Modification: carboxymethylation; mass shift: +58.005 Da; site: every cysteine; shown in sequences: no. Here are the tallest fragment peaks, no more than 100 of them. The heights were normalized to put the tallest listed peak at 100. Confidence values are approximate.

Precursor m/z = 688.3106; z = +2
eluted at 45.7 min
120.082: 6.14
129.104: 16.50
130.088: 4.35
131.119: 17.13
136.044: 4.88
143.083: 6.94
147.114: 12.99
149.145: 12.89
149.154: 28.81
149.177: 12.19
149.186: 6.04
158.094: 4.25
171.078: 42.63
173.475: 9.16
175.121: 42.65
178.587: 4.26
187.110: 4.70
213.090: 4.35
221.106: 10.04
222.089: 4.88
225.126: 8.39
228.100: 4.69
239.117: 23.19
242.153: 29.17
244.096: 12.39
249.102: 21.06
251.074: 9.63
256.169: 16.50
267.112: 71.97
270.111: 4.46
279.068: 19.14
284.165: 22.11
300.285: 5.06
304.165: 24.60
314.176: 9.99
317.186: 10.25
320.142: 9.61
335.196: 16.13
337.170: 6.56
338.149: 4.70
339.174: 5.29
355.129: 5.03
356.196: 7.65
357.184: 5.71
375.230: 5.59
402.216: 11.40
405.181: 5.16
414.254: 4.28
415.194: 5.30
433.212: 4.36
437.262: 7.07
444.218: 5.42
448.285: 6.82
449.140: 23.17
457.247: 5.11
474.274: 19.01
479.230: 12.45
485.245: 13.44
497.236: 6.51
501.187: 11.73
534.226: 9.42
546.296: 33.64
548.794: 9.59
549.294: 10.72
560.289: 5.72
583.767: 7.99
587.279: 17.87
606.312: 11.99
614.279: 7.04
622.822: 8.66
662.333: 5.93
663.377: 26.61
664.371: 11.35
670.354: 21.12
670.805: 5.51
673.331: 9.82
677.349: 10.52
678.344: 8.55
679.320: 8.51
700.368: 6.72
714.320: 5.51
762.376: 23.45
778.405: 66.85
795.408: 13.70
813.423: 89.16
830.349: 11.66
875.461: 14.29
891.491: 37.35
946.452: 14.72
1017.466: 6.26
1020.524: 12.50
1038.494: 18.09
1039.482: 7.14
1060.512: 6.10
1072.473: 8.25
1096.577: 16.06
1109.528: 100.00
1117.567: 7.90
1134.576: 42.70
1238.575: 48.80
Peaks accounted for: y1-NH3+ at 158.094; y1+ at 175.121; a2+ at 239.117; b2-H2O+ at 249.102; b2+ at 267.112; y2+ at 304.165; b3-H2O+ at 320.142; b3+ at 338.149; y3-H2O+ at 415.194; y3+ at 433.212; b4+ at 501.187; y4+ at 546.296; b5+ at 614.279; precursor-H2O++ at 679.320; y6+ at 762.376; b7+ at 830.349; y7+ at 875.461; y8+ at 1038.494; b9+ at 1072.473; y9+ at 1109.528; y10+ at 1238.575
Potential peptides: {"HEAM(+31.99)ITDLEER": 0.90}
Calculated monoisotopic mass: 1374.6085 Da | Precursor mass error: -1.4 ppm | Order not shown by the fragments: T6-D7

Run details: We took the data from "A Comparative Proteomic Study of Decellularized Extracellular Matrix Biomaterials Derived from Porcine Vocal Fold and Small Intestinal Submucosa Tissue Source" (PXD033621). Sampled organism(s): Sus scrofa. Recorded for this sample: material: small intestinal submucosa; treatment: decellularized (commercial). Peptides were generated by digestion with trypsin. The spectra were recorded on Orbitrap Fusion.